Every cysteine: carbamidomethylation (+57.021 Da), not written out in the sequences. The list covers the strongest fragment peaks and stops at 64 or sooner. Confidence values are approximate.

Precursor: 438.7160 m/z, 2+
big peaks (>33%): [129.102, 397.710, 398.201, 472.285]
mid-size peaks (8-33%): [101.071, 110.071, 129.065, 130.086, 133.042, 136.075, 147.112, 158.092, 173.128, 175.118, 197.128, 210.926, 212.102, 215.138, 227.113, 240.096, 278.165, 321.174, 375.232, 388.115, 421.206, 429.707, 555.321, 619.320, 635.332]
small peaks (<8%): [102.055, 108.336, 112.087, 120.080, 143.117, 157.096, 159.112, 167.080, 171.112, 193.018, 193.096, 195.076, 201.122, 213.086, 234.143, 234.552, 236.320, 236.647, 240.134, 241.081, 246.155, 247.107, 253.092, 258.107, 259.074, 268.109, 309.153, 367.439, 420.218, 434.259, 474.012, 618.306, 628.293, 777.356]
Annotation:
* 101.071 = a1
* 102.055 = imm. E
* 112.087 = imm. R-NH3
* 158.092 = y1-NH3
* 175.118 = y1
* 236.647 = y4(2+)
* 240.096 = b2-H2O
* 241.081 = b2-NH3
* 258.107 = b2
* 375.232 = y3
* 388.115 = b3-NH3
* 429.707 = prec-H2O(2+)
* 472.285 = y4
* 555.321 = y5-CH4SO
* 619.320 = y5
Top candidate: QEM(ox)PSIR
Match probability: 95%
Calculated mass: 875.4171 Da | Error: +0.4 ppm | Bond coverage: 4 of 6 | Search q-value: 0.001 | Protein match: Mucin-5AC-like (LOC116293413, A0A6P8HLS4) | Precursor neutral mass: 875.417 Da | Order taken from the database: Q1-E2, S5-I6

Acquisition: In terms of species, the sample is from Actinia fragacea. Sample details: extract: SDT buffer protein extract, trypsin digest. The protease used was trypsin. Tandem mass spectra were obtained on Q Exactive HF.